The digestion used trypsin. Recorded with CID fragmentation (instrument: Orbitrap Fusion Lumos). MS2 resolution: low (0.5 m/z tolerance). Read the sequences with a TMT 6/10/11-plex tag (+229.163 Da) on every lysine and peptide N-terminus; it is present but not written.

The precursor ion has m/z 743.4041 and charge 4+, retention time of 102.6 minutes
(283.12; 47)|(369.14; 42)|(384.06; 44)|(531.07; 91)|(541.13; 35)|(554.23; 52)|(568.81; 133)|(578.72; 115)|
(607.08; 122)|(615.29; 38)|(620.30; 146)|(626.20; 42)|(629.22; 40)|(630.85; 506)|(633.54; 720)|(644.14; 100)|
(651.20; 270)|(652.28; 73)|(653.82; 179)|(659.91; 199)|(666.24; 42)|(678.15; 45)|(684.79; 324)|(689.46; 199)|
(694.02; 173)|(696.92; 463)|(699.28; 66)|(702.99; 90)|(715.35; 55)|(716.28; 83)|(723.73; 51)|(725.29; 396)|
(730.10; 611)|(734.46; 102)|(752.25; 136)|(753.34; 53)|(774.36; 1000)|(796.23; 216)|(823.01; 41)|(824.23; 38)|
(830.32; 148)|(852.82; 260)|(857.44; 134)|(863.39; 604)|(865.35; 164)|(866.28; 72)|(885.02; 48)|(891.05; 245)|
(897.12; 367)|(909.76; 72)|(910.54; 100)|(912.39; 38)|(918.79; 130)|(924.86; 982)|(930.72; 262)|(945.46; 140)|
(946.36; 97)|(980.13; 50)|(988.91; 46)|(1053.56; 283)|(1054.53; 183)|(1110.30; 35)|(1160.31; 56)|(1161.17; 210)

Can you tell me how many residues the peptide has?
A total of 23 residues.

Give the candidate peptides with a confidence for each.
{"TFTVTEKPEVIDASELTPAVTTY": "99%"}

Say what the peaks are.
| m/z | ion |
|---|---|
| 283.12 | y2 |
| 384.06 | y3 |
| 554.23 | y5 |
| 633.54 | b7 2+ |
| 651.20 | y6 |
| 652.28 | y6 M+1 |
| 734.46 | y7-H2O |
| 752.25 | y7 |
| 753.34 | y7 M+1 |
| 796.23 | b10 2+ |
| 852.82 | b11 2+ |
| 865.35 | y8 |
| 866.28 | y8 M+1 |
| 945.46 | b13 2+ |
| 980.13 | b14-H2O 2+ |
| 1053.56 | b15 2+ |
| 1110.30 | b16 2+ |

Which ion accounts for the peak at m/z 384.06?
What appears at m/z 384.06 is y3, namely the last 3 residues (TTY), charge 1+.

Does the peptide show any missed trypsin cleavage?
No missed sites.

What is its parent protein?
Immunoglobulin G-binding protein G (spg, P06654, Streptococcus sp.), residues 277 to 299.